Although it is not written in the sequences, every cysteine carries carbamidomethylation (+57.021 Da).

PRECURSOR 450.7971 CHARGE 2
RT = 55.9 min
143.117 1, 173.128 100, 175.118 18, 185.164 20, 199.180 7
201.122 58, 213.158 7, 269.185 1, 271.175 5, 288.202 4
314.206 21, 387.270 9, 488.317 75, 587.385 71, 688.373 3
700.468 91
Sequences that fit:
- SLLVTVLR (prob. 99%)
Mods: none; Formula: C41H77N11O11; Matched intensity: 97%; Observed mass: 899.580 Da; Stretches of unproven order: S1-L2
Ion assignments:
- 173.128: a2
- 700.468: y6
- 488.317: y4
- 587.385: y5
- 201.122: b2
- 314.206: b3
- 185.164: int LV-CO
- 175.118: y1
- 387.270: y3
- 213.158: int LV
- 271.175: y2-NH3
- 288.202: y2

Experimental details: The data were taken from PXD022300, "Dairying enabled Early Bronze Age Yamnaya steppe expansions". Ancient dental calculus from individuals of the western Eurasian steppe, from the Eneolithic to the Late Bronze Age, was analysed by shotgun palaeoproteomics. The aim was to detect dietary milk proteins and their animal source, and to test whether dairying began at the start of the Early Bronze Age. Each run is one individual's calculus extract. Sample conditions: organism: Homo sapiens; material: dental calculus (ancient). Proteins were cut into peptides with trypsin. Acquired on Q Exactive HF.